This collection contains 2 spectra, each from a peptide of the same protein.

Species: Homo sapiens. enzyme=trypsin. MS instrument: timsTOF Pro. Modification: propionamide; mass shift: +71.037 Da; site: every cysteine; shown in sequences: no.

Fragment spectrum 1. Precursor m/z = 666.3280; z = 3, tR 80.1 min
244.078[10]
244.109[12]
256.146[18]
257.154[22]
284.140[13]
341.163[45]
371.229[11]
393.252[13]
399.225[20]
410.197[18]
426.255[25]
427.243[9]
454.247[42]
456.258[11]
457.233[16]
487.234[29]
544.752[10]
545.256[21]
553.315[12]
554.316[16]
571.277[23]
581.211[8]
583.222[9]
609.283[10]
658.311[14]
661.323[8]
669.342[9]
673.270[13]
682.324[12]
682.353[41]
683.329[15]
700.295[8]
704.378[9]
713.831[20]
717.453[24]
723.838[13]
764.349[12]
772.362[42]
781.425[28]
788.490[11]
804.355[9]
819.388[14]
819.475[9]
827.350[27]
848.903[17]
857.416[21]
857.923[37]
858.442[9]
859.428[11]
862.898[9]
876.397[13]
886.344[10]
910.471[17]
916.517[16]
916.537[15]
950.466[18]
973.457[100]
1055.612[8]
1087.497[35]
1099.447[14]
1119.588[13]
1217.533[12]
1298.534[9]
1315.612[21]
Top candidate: PWGIVEVENPGHCDFVK
Posterior probability: 99%
Identified fragments:
244.078[10] = ?
244.109[12] = int. WG
256.146[18] = a2
257.154[22] = ?
284.140[13] = b2
341.163[45] = b3
371.229[11] = ?
393.252[13] = y3
399.225[20] = int. GIVE
410.197[18] = y6++
426.255[25] = ?
427.243[9] = ?
454.247[42] = b4
456.258[11] = int. WGIV
457.233[16] = int. VEVE
487.234[29] = y8++
544.752[10] = ?
545.256[21] = ?
553.315[12] = b5
554.316[16] = ?
571.277[23] = ?
581.211[8] = int. PGHCD
583.222[9] = ?
609.283[10] = ?
658.311[14] = y11++
661.323[8] = ?
669.342[9] = ?
673.270[13] = ?
682.324[12] = y5
682.353[41] = b6
683.329[15] = ?
700.295[8] = ?
704.378[9] = ?
713.831[20] = y12-H2O++
717.453[24] = ?
723.838[13] = ?
764.349[12] = ?
772.362[42] = y13++
781.425[28] = b7
788.490[11] = ?
804.355[9] = ?
819.388[14] = y6
819.475[9] = ?
827.350[27] = ?
848.903[17] = y15-NH3++
857.416[21] = y15++
857.923[37] = y15++ 13C
858.442[9] = ?
859.428[11] = ?
862.898[9] = ?
876.397[13] = y7
886.344[10] = ?
910.471[17] = b8
916.517[16] = ?
916.537[15] = ?
950.466[18] = y16++
973.457[100] = y8
1055.612[8] = ?
1087.497[35] = y9
1099.447[14] = ?
1119.588[13] = ?
1217.533[12] = ?
1298.534[9] = ?
1315.612[21] = y11

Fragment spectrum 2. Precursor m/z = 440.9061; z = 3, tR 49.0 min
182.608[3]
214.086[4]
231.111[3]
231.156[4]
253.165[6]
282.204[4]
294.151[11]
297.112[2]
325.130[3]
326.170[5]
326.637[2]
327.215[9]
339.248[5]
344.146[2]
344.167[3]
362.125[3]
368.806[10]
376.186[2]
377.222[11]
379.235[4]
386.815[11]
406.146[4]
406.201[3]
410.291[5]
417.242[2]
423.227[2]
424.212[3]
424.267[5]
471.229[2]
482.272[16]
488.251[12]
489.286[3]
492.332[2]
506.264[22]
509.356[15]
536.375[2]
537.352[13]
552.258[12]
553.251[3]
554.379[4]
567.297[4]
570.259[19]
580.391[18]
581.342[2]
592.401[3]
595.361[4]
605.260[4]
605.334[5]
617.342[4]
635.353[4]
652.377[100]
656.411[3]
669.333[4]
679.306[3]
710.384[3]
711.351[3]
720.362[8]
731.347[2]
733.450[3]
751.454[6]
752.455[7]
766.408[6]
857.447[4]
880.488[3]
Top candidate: GLRPLDVEFM(+15.99)K
Posterior probability: 99%
Identified fragments:
182.608[3] = ?
214.086[4] = ?
231.111[3] = ?
231.156[4] = ?
253.165[6] = ?
282.204[4] = ?
294.151[11] = y2
297.112[2] = ?
325.130[3] = ?
326.170[5] = int. PLD
326.637[2] = ?
327.215[9] = b3
339.248[5] = ?
344.146[2] = int. DVE
344.167[3] = ?
362.125[3] = ?
368.806[10] = ?
376.186[2] = int. VEF
377.222[11] = y3-CH4SO
379.235[4] = ?
386.815[11] = ?
406.146[4] = ?
406.201[3] = ?
410.291[5] = ?
417.242[2] = ?
423.227[2] = ?
424.212[3] = ?
424.267[5] = b4
471.229[2] = ?
482.272[16] = int. RPLD
488.251[12] = ?
489.286[3] = ?
492.332[2] = ?
506.264[22] = y4-CH4SO
509.356[15] = a5
536.375[2] = ?
537.352[13] = b5
552.258[12] = y4-H2O
553.251[3] = ?
554.379[4] = ?
567.297[4] = y9-NH3++
570.259[19] = y4
580.391[18] = ?
581.342[2] = ?
592.401[3] = ?
595.361[4] = ?
605.260[4] = ?
605.334[5] = y5-CH4SO
617.342[4] = ?
635.353[4] = b6-NH3
652.377[100] = b6
656.411[3] = ?
669.333[4] = y5
679.306[3] = ?
710.384[3] = ?
711.351[3] = ?
720.362[8] = y6-CH4SO
731.347[2] = ?
733.450[3] = b7-H2O
751.454[6] = b7
752.455[7] = ?
766.408[6] = ?
857.447[4] = ?
880.488[3] = b8

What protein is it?
Septin-4 (SEPTIN4, O43236).

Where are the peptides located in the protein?
GLRPLDVEFMK (266-276), PWGIVEVENPGHCDFVK (366-382).

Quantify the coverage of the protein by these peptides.
Coverage = 28/478 residues = 6%.